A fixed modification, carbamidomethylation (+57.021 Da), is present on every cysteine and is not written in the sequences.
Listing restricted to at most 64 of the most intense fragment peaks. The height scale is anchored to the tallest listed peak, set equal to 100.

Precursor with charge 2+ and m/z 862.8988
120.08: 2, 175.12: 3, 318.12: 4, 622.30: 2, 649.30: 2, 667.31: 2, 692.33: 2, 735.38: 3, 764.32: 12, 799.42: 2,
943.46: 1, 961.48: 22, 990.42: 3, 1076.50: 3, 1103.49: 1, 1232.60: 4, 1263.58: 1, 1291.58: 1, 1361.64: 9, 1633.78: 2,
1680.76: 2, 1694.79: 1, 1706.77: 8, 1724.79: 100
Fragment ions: precursor+ at 1724.79, y8+ at 961.48, b6+ at 764.32, y11+ at 1361.64, y2-NH3+ at 318.12, y10+ at 1232.60, y1+ at 175.12, b8+ at 990.42, y6+ at 735.38, y9+ at 1076.50, immonium F at 120.08, y5+ at 622.30, b5+ at 649.30, y8-H2O+ at 943.46, a11+ at 1263.58, b9+ at 1103.49, b11+ at 1291.58
Possible identities:
1) FSEERDPELSTVCR (confidence 99%)
Molecular formula: C71H113N21O27S | Calculated monoisotopic mass: 1723.7835 Da | Error: -0.3 ppm | Intensity explained: 90% | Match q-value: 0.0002 | Order taken from the database: F1-E3, P7-E8, S10-T11, V12-C13

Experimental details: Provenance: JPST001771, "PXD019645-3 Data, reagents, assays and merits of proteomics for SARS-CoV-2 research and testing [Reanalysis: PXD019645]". Experimental condition: material: cells. The digestion used trypsin. Source instrument: Orbitrap Fusion Lumos.